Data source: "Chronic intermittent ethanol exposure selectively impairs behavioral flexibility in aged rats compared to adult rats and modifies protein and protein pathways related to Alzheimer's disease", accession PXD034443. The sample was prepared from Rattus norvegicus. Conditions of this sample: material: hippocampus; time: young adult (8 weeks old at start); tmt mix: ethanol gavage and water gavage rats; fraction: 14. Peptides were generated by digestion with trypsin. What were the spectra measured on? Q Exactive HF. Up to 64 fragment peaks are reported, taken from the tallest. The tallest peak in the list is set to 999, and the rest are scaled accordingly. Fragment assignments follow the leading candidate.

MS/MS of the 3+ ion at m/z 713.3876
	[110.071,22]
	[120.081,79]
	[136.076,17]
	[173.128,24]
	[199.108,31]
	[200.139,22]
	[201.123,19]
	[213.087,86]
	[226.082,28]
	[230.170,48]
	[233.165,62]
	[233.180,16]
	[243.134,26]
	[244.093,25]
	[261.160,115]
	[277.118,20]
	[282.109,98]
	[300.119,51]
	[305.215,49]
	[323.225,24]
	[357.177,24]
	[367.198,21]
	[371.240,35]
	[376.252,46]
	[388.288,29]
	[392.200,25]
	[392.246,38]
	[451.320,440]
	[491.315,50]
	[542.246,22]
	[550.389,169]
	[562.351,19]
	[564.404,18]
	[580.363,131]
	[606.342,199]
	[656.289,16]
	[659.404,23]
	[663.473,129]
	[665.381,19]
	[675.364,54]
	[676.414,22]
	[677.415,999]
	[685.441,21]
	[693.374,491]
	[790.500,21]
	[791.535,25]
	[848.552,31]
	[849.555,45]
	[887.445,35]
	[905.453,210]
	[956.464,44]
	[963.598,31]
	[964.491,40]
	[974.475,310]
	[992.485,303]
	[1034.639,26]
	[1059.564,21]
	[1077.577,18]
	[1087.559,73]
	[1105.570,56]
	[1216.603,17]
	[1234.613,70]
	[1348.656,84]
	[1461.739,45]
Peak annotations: 451.320 [y1 +K[TMTpro]], 580.363 [y2 +E], 677.415 [y3 +P], 790.500 [y4 +I], 392.246 [b1 +[TMTpro]-S], 491.315 [b2 +V], 606.342 [b3 +D], 693.374 [b4 +S], 905.453 [b6 +PD], 992.485 [b7 +S], 1105.570 [b8 +L], 1234.613 [b9 +E], 1348.656 [b10 +N], 1461.739 [b11 +I], 562.351 [y2-18], 659.404 [y3-18], 675.364 [b4-18], 887.445 [b6-18], 974.475 [b7-18], 1087.559 [b8-18], 1216.603 [b9-18], 665.381 [a4], 964.491 [a7], 1077.577 [a8], 173.128 [int(SL-28)], 201.123 [int(SL)], 213.087 [int(PD)], 226.082 [int(EN-18)], 243.134 [int(LE)], 244.093 [int(EN)], 282.109 [int(DSP-18)], 300.119 [int(DSP)], 357.177 [int(LEN)], 542.246 [int(PDSLE)], 656.289 [int(PDSLEN)], 305.215 [intact tag]
Likeliest peptide: [TMTpro]-SVDSPDSLENIPEK[TMTpro]
Match confidence: high, 99%
Not ruled out: -
Chemical formula: C80[13C]14H154N18[15N]4O33
Mass error: +0.5 ppm
Intensity explained: 78%
Bonds covered: 12 of 13
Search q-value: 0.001
Order not fixed by the main ion series: P5-D6